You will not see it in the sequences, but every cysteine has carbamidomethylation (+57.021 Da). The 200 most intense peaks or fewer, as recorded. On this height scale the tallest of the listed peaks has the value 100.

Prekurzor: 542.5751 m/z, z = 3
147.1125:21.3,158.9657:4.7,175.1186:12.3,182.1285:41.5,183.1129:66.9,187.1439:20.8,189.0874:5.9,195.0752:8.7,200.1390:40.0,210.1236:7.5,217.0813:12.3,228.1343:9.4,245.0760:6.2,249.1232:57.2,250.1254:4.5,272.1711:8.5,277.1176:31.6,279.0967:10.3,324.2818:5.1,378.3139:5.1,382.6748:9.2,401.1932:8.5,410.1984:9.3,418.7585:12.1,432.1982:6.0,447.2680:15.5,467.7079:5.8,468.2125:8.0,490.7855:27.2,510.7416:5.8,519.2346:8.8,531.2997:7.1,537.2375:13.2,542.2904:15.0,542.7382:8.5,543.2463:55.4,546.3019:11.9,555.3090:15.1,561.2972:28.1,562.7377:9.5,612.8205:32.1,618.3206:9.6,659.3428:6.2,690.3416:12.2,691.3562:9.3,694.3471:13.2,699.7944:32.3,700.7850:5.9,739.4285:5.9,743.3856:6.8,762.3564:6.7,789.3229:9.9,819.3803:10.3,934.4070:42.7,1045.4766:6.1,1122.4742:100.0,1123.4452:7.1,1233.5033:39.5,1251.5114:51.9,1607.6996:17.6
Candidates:
#1 QVFEGMDEEEREK (prob. 99%)
Elemental formula: C67H104N18O27S
Precursor mass error: -0.3 ppm
Cleavages seen: 8 of 12
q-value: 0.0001
Protein: Bms1-type G domain-containing protein (CELE_Y61A9LA.10, Q9N306)
Protein's organism: Caenorhabditis elegans
Ion assignments:
- y1, 147.1125
- a2, 200.1390
- b2-H2O, 210.1236
- int DE-CO, 217.0813
- b2, 228.1343
- int DE, 245.0760
- int FE-CO, 249.1232
- int FE-CO isotope, 250.1254
- int FE, 277.1176
- y6-H2O++, 401.1932
- y6++, 410.1984
- y7++, 467.7079
- y4, 561.2972
- y5, 690.3416
- y11++, 699.7944
- b7-H2O, 789.3229
- y6, 819.3803
- y7, 934.4070
- y9, 1122.4742
- y10-H2O, 1233.5033
- y10, 1251.5114

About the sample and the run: Species of origin: Caenorhabditis elegans. Proteins were proteolysed with trypsin. Measured on Q Exactive. Multiply charged fragments may be listed at their singly charged m/z, since the data were charge-deconvoluted.